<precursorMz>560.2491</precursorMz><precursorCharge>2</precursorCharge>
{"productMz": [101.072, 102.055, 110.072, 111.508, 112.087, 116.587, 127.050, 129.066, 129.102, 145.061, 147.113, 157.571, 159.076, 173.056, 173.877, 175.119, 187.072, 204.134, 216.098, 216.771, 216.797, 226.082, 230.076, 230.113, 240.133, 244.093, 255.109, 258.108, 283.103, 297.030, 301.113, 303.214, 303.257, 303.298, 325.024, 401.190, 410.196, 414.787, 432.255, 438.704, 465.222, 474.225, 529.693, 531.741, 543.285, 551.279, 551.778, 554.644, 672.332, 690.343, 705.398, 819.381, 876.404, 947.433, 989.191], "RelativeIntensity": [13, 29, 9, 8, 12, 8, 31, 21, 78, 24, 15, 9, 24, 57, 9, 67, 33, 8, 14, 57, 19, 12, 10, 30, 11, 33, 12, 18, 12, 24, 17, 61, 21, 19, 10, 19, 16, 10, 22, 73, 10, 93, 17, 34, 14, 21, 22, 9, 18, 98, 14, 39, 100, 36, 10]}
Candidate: GDAGEEEEKR
Chance of being right: 99%
Chemical formula: C43H70N14O21
Theoretical neutral mass: 1118.4840 Da
Error: -0.3 ppm
Intensity explained: 67%
Bonds covered: 8 of 9
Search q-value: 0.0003
Protein: Uncharacterized protein KIAA0513 (KIAA0513, O60268)
Species: Homo sapiens
Annotation: 101.072 internal-AG-CO, 102.055 E immonium, 112.087 R-NH3 immonium, 129.066 internal-AG, 145.061 a2, 159.076 internal-DA-CO, 173.056 b2, 175.119 y1, 187.072 internal-DA, 216.098 a3, 226.082 b3-H2O, 244.093 b3, 258.108 internal-AGE, 283.103 b4-H2O, 301.113 b4, 303.214 y2, 401.190 y6-H2O^2, 410.196 y6^2, 432.255 y3, 438.704 y7^2, 465.222 y8-H2O^2, 474.225 y8^2, 531.741 y9^2, 543.285 y4-H2O, 672.332 y5-H2O, 690.343 y5, 819.381 y6, 876.404 y7, 947.433 y8

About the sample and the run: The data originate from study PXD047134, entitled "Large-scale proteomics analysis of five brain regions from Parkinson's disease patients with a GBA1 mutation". Origin (species): Homo sapiens. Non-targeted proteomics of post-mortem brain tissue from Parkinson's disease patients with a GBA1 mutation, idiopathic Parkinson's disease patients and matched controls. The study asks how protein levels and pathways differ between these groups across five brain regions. Recorded for this sample: material: brain tissue; clinical group: idiopathic Parkinson's disease. Protein digestion was performed with trypsin. Acquired on Q Exactive HF with HCD.